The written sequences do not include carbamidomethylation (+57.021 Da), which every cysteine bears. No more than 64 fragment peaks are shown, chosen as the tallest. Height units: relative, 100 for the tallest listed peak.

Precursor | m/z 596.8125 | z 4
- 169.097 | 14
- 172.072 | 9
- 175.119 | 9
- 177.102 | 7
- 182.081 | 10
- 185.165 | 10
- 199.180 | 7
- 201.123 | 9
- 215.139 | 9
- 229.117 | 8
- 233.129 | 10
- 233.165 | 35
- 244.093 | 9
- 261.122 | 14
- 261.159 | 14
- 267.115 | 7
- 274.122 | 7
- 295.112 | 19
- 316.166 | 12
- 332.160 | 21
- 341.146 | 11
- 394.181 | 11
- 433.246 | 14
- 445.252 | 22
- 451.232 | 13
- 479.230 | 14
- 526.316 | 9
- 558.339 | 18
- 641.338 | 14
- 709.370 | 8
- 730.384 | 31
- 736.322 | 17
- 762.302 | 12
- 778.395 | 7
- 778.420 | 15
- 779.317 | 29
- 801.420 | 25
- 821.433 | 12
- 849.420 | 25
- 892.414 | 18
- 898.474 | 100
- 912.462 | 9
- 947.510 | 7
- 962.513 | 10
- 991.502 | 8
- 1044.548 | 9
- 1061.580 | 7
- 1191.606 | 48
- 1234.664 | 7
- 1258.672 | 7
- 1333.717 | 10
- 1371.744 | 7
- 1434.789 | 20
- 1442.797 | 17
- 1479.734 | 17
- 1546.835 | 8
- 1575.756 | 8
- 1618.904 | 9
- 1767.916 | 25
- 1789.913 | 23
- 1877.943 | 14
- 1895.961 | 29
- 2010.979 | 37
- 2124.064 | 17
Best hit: FLLDEGYEDKIVIAHDIHTR, firm, 99%
Modifications: none
Calculated monoisotopic mass: 2383.2172 Da
Error: +1.5 ppm
Explained intensity: 24%
Backbone bonds with an ion: 11 of 19
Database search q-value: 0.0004
Identified fragments:
- 169.097 | 14 ?
- 172.072 | 9 ?
- 175.119 | 9 y1+
- 177.102 | 7 ?
- 182.081 | 10 ?
- 185.165 | 10 ?
- 199.180 | 7 ?
- 201.123 | 9 ?
- 215.139 | 9 ?
- 229.117 | 8 ?
- 233.129 | 10 ?
- 233.165 | 35 a2+
- 244.093 | 9 ?
- 261.122 | 14 ?
- 261.159 | 14 b2+
- 267.115 | 7 ?
- 274.122 | 7 ?
- 295.112 | 19 ?
- 316.166 | 12 ?
- 332.160 | 21 ?
- 341.146 | 11 ?
- 394.181 | 11 ?
- 433.246 | 14 ?
- 445.252 | 22 ?
- 451.232 | 13 ?
- 479.230 | 14 ?
- 526.316 | 9 y4+
- 558.339 | 18 ?
- 641.338 | 14 y5+
- 709.370 | 8 ?
- 730.384 | 31 ?
- 736.322 | 17 ?
- 762.302 | 12 ?
- 778.395 | 7 y6+
- 778.420 | 15 ?
- 779.317 | 29 ?
- 801.420 | 25 ?
- 821.433 | 12 ?
- 849.420 | 25 y7+
- 892.414 | 18 ?
- 898.474 | 100 ?
- 912.462 | 9 ?
- 947.510 | 7 ?
- 962.513 | 10 y8+
- 991.502 | 8 ?
- 1044.548 | 9 y9-NH3+
- 1061.580 | 7 y9+
- 1191.606 | 48 ?
- 1234.664 | 7 ?
- 1258.672 | 7 ?
- 1333.717 | 10 ?
- 1371.744 | 7 ?
- 1434.789 | 20 ?
- 1442.797 | 17 ?
- 1479.734 | 17 ?
- 1546.835 | 8 y13+
- 1575.756 | 8 ?
- 1618.904 | 9 ?
- 1767.916 | 25 ?
- 1789.913 | 23 ?
- 1877.943 | 14 y16-H2O+
- 1895.961 | 29 y16+
- 2010.979 | 37 y17+
- 2124.064 | 17 y18+

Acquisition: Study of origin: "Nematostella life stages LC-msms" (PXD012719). This one is from Nematostella vectensis. enzyme=trypsin. The instrument was Q Exactive. Charge deconvolution was applied to those fragments whose charge was readable.